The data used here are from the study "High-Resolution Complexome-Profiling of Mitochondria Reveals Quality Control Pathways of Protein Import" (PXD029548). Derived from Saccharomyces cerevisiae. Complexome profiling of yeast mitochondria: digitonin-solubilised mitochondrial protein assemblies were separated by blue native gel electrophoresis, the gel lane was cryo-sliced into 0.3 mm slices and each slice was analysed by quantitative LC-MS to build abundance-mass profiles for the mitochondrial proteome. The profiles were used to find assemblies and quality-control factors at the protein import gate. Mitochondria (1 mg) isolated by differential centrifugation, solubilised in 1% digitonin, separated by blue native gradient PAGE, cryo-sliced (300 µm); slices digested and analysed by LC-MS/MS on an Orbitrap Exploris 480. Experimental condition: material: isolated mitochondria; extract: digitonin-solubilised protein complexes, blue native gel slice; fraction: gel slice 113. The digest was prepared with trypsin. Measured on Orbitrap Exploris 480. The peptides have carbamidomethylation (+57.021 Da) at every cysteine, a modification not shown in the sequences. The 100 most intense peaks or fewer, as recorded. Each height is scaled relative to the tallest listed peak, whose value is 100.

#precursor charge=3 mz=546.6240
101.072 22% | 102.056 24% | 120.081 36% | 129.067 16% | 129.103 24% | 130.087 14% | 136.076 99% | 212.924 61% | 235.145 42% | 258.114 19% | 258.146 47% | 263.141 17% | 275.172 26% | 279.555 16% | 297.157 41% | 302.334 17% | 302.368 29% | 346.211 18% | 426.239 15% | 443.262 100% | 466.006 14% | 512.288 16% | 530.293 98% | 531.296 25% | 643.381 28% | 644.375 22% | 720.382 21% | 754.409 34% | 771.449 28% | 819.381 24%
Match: VYTGFGLEQISPAQK
Match confidence: near certain, 99%
Formula: C75H116N18O23
Monoisotopic mass: 1636.8461 Da
From protein: Mitochondrial import inner membrane translocase subunit TIM22 (TIM22, Q12328)
Residues: 2-16
Organism: Saccharomyces cerevisiae
Neutral mass: 1636.850 Da
Peak annotations: 101.072 = immonium Q, 102.056 = immonium E, 120.081 = immonium F, 129.103 = y1-H2O, 130.087 = y1-NH3, 136.076 = immonium Y, 235.145 = a2, 258.146 = y2-NH3, 263.141 = b2, 275.172 = y2, 297.157 = PAQ internal, 346.211 = y3, 426.239 = y4-NH3, 443.262 = y4, 512.288 = y5-H2O, 530.293 = y5, 531.296 = y5 iso1, 643.381 = y6, 720.382 = b7-H2O, 754.409 = y7-NH3, 771.449 = y7